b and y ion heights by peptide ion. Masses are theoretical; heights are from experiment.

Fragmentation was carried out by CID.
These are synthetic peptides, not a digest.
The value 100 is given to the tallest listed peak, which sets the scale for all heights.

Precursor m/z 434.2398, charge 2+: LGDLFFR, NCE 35
469.26,100 = y3;
697.37,68 = y5;
754.39,53 = y6;
286.14,42 = b3;
582.34,34 = y4;
322.19,31 = y2;
399.22,30 = b4;
171.11,21 = b2;
546.29,14 = b5;
175.12,6 = y1;
693.36,5 = b6;
349.19,2 = y5++;
377.70,1 = y6++;
291.67,1 = y4++

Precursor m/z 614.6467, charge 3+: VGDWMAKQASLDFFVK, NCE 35
855.46,100 = y7;
871.93,96 = y15++;
655.34,90 = y5;
848.41,85 = b15++;
843.42,77 = y14++;
768.43,77 = y6;
785.91,64 = y13++;
692.87,63 = y12++;
494.24,42 = b9++;
537.76,36 = b10++;
926.50,27 = y8;
540.32,26 = y4;
458.20,26 = b4;
458.72,26 = b8++;
660.28,26 = b6;
589.24,24 = b5;
627.35,24 = y11++;
591.83,22 = y10++;
651.81,21 = b12++;
788.38,20 = b7;
594.30,18 = b11++;
527.78,13 = y9++;
987.47,11 = b9;
272.12,10 = b3;
798.88,10 = b14++;
428.23,9 = y7++;
1054.56,9 = y9;
916.43,9 = b8;
725.35,7 = b13++;
1074.50,7 = b10;
393.25,6 = y3;
328.18,6 = y5++;
394.69,5 = b7++;
384.72,4 = y6++;
246.18,3 = y2;
1187.59,1 = b11;
1449.68,1 = b13;
197.13,1 = y3++;
1302.61,1 = b12;
1253.69,1 = y11;
1182.65,1 = y10

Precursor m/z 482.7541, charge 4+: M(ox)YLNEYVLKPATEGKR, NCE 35
539.97,100 = y14+++;
502.28,49 = y13+++;
631.37,49 = y11++;
549.84,38 = y10++;
421.25,30 = y11+++;
464.26,29 = y12+++;
500.30,21 = y9++;
667.28,20 = b5;
379.71,18 = y7++;
695.89,12 = y12++;
443.76,12 = y8++;
752.91,11 = y13++;
424.19,11 = b3;
758.42,11 = y7;
366.89,8 = y10+++;
311.11,7 = b2;
360.24,6 = y3;
180.62,5 = y3++;
830.34,5 = b6;
333.87,4 = y9+++;
585.80,3 = b9++;
590.33,3 = y5;
175.12,3 = y1;
538.23,3 = b4;
489.28,3 = y4;
585.30,2 = b15+++;
813.40,2 = b14++;
296.18,1 = y8+++;
784.89,1 = b13++;
661.36,1 = y6;
634.32,1 = b10++;
197.45,1 = y5+++;
303.21,1 = y2;
295.67,1 = y5++;
253.48,1 = y7+++;
929.41,1 = b7;
1042.49,1 = b8;
221.13,1 = y6+++;
720.37,1 = b12++;
809.45,1 = y14++;
245.14,1 = y4++;
331.19,1 = y6++;
152.11,1 = y2++;
886.51,1 = y8;
1170.59,1 = b9;
163.76,1 = y4+++;
877.45,1 = b15++

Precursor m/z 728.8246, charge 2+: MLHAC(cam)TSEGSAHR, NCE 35
606.76,100 = y11++;
1004.42,57 = y9;
1075.46,56 = y10;
382.19,24 = b3;
844.39,21 = y8;
527.27,20 = y5;
743.34,16 = y7;
453.23,12 = b4;
663.30,12 = y12++;
930.38,10 = b8;
1282.53,9 = b12;
613.26,9 = b5;
656.31,8 = y6;
714.31,7 = b6;
1212.52,6 = y11;
383.21,6 = y3;
987.40,6 = b9;
470.25,5 = y4;
1074.43,4 = b10;
801.34,3 = b7;
538.23,3 = y10++;
312.18,3 = y2;
1145.47,3 = b11;
494.20,1 = b9++;
502.71,1 = y9++;
537.72,1 = b10++;
573.24,1 = b11++;
372.18,1 = y7++;
245.13,1 = b2

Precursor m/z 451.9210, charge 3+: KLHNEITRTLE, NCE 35
619.34,100 = y5;
368.21,61 = b6++;
603.85,39 = b10++;
311.67,36 = b5++;
732.43,32 = y6;
613.33,24 = y10++;
556.79,14 = y9++;
148.06,11 = y1;
379.25,10 = b3;
622.33,10 = b5;
488.26,9 = y8++;
547.31,9 = b9++;
518.29,9 = y4;
366.72,6 = y6++;
362.19,5 = y3;
247.15,4 = b4++;
496.79,4 = b8++;
418.73,3 = b7++;
431.24,3 = y7++;
310.17,3 = y5++;
261.14,2 = y2;
861.47,2 = y7;
493.29,2 = b4;
735.41,2 = b6;
242.19,1 = b2;
975.51,1 = y8;
190.13,1 = b3++;
836.46,1 = b7;
992.56,1 = b8;
1093.61,1 = b9

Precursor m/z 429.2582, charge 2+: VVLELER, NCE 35
659.37,100 = y5;
199.14,32 = b2;
546.29,14 = y4;
330.19,8 = y5++;
417.25,7 = y3;
312.23,6 = b3;
304.16,3 = y2;
758.44,3 = y6;
441.27,3 = b4;
554.35,2 = b5;
175.12,1 = y1;
683.40,1 = b6;
379.72,1 = y6++

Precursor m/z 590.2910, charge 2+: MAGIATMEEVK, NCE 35
807.39,100 = y7;
977.50,35 = y9;
736.35,32 = y6;
373.19,18 = b4;
260.11,14 = b3;
444.23,9 = b5;
203.08,9 = b2;
635.31,8 = y5;
1048.53,6 = y10;
1033.47,5 = b10;
504.27,5 = y4;
920.48,5 = y8;
934.40,3 = b9;
545.28,3 = b6;
524.77,2 = y10++;
246.18,2 = y2;
489.25,2 = y9++;
375.22,2 = y3;
805.36,2 = b8;
676.32,1 = b7;
460.74,1 = y8++;
318.16,1 = y5++;
404.20,1 = y7++

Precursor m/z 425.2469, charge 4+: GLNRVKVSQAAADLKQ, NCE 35
375.56,100 = b11+++;
527.31,95 = b10++;
574.32,72 = y5;
562.83,41 = b11++;
399.24,36 = b12+++;
503.28,35 = y4;
351.88,28 = b10+++;
491.79,28 = b9++;
287.66,18 = y5++;
388.26,11 = y3;
598.35,7 = b12++;
645.36,6 = y6;
517.97,6 = b15+++;
323.18,6 = y6++;
712.40,5 = b14++;
328.20,4 = b9+++;
437.58,4 = b13+++;
252.14,3 = y4++;
275.17,3 = y2;
540.33,3 = b5;
655.86,3 = b13++;
475.27,2 = b14+++;
147.08,2 = y1;
358.70,1 = y7++;
509.96,1 = y14+++;
384.25,1 = b7++;
441.26,1 = b4;
515.78,1 = y10++;
471.94,1 = y13+++;
716.39,1 = y7;
270.67,1 = b5++;
547.65,1 = y15+++;
171.11,1 = b2;
386.89,1 = y11+++;
668.42,1 = b6;
419.91,1 = y12+++;
194.63,1 = y3++;
466.25,1 = y9++;
629.36,1 = y12++;
334.71,1 = b6++;
767.49,1 = b7;
285.16,1 = b3;
285.51,1 = b8+++;
427.76,1 = b8++;
221.13,1 = b4++;
223.48,1 = b6+++;
854.52,1 = b8;
138.09,1 = y2++;
707.41,1 = y13++

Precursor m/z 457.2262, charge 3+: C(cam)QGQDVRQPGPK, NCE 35
391.24,100 = y7++;
589.20,24 = b5;
541.29,15 = y10++;
448.75,6 = y8++;
289.10,3 = b2;
422.69,3 = b7++;
605.32,2 = y11++;
512.78,2 = y9++;
526.30,1 = y5;
341.70,1 = y6++;
398.24,1 = y4;
346.12,1 = b3;
244.17,1 = y2;
474.18,1 = b4;
612.28,1 = b11++;
535.25,1 = b9++;
486.72,1 = b8++;
301.19,1 = y3;
688.27,1 = b6;
147.11,1 = y1;
781.47,1 = y7;
844.37,1 = b7;
682.40,1 = y6;
896.49,1 = y8

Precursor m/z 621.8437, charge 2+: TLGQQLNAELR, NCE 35
1028.55,100 = y9;
514.78,69 = y9++;
843.47,68 = y7;
602.33,63 = y5;
715.41,62 = y6;
417.25,28 = y3;
488.28,27 = y4;
288.20,26 = y2;
215.14,19 = b2;
528.28,16 = b5;
400.22,13 = b4;
641.36,11 = b6;
826.44,11 = b8;
571.32,11 = y10++;
955.48,10 = b9;
486.27,9 = y8++;
1068.57,7 = b10;
971.53,7 = y8;
755.40,7 = b7;
422.24,7 = y7++;
272.16,3 = b3;
358.21,1 = y6++;
175.12,1 = y1;
1141.63,1 = y10

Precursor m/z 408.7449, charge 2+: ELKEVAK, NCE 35
574.36,100 = y5;
344.22,43 = y6++;
446.26,37 = y4;
147.11,29 = y1;
317.22,22 = y3;
670.38,19 = b6;
371.23,18 = b3;
500.27,15 = b4;
335.69,14 = b6++;
243.13,12 = b2;
287.68,11 = y5++;
687.44,10 = y6;
300.17,8 = b5++;
218.15,8 = y2;
599.34,5 = b5